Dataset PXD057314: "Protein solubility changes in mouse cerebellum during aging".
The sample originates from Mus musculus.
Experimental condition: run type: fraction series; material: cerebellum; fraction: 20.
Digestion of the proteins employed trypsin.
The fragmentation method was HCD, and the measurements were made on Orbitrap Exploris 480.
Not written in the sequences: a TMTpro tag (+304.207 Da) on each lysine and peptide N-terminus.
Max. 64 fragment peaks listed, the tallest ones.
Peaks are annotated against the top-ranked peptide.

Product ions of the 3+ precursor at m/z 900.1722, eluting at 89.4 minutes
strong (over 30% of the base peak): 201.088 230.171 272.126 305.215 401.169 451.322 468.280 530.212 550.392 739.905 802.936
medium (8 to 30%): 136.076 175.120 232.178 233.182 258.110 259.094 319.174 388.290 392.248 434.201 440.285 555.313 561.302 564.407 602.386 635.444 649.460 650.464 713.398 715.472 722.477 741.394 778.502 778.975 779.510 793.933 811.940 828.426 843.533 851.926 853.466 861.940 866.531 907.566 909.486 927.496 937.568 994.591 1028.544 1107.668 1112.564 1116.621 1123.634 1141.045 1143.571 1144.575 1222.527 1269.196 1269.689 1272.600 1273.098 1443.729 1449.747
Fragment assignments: 451.32: y1, 564.41: y2, 635.44: y3, 722.48: y4, 866.53: y6, 937.57: y7, 994.59: y8, 1123.63: y9, 468.28: b1, 555.31: b2, 741.39: b3, 828.43: b4, 927.50: b5, 1028.54: b6, 1143.57: b7, 909.49: b5-H2O, 440.29: a1, 713.40: a3, 258.11: EGA internal, 136.08: imm Y, 305.22: intact tag, 1144.58: b7 M+1
Call: YSWSVTDKEGAGSSALK (99%)
Mods: only the fixed ones
Chemical formula: C102[13C]21H195N23[15N]6O37
Calculated monoisotopic mass: 2697.4795 Da
Error: +5.6 ppm
Explained intensity: 34%
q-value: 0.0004
Source protein: Spermatid perinuclear RNA-binding protein (Strbp, Q91WM1)
Location: 340-356
Protein's organism: Mus musculus
Neutral mass: 2697.495 Da